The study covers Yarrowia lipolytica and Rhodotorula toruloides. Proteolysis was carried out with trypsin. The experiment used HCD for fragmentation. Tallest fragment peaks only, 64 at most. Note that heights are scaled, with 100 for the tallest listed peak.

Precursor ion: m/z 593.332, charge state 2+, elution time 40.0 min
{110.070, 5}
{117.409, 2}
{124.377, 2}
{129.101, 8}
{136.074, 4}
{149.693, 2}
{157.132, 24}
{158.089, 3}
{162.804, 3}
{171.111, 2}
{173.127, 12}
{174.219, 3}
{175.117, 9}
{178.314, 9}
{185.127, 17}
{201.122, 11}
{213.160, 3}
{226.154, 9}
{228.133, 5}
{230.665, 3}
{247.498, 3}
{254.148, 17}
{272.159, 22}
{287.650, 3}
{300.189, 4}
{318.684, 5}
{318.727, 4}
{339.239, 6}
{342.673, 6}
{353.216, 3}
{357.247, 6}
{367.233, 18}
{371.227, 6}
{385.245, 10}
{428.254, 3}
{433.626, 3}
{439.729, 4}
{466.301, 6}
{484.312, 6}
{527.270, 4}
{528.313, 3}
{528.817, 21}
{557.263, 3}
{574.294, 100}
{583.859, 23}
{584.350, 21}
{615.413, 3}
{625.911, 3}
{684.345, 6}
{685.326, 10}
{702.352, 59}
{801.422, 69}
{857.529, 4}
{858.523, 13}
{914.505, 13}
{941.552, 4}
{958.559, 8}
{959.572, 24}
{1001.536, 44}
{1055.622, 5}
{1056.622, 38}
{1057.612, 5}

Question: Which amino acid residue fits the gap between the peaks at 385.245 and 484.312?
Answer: The peaks are 99.067 apart, matching valine (V) with residue mass 99.068.

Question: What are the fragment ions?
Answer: 574.294 (y5), 801.422 (y7), 702.352 (y6), 1001.536 (y9), 157.132 (a2), 272.159 (b3), 367.233 (b4-H2O), 185.127 (b2), 254.148 (b3-H2O), 914.505 (y8), 173.127 (internal LS-CO), 201.122 (internal LS), 685.326 (y6-NH3), 385.245 (b4), 175.117 (y1), 684.345 (y6-H2O), 342.673 (y6-H2O^2), 466.301 (b5-H2O), 357.247 (a4), 484.312 (b5), 228.133 (internal VQ), 300.189 (internal SIV), 557.263 (y5-NH3), 213.160 (internal IV), 287.650 (y5^2)

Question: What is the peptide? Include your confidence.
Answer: ALSIVQPSSQR (0.99)

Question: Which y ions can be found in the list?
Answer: y1, y5, y6, y7, y8 and y9.

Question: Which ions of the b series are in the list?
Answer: b2, b3, b4 and b5.

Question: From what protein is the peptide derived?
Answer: Ribosome biogenesis ATPase (Rt10032_c07g3361, A0A511KIS5, Rhodotorula toruloides), residues 461 to 471; the same sequence is also encoded elsewhere (other genes: 2).